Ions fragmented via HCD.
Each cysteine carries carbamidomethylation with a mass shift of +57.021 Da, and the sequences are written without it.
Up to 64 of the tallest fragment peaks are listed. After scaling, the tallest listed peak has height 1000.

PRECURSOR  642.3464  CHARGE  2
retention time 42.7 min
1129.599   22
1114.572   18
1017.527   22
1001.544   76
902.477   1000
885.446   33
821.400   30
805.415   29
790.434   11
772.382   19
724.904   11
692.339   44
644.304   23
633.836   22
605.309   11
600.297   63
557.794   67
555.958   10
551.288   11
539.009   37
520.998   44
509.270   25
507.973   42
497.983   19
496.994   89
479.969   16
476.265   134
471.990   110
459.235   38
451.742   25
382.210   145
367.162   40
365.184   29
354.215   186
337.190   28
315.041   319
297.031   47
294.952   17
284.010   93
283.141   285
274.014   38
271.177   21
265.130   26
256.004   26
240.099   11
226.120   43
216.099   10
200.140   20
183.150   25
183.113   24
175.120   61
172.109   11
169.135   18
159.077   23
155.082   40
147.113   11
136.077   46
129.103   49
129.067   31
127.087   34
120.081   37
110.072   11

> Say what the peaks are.
175.120 → y1+ +R
476.265 → y4+ +PGF
605.309 → y5+ +E
692.339 → y6+ +S
902.477 → y8+ +PL
451.742 → y8++
1001.544 → y9+ +V
1129.599 → y10+ +Q
155.082 → b2+ +GP
283.141 → b3+ +Q
382.210 → b4+ +V
459.235 → y4-NH3+
885.446 → y8-NH3+
265.130 → b3-H2O+
365.184 → b4-NH3+
127.087 → a2+
354.215 → a4+
633.836 → precursor-NH3++
226.120 → PQ internal
120.081 → immonium F

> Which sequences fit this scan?
GPQVPLSEPGFR (confidence 99%)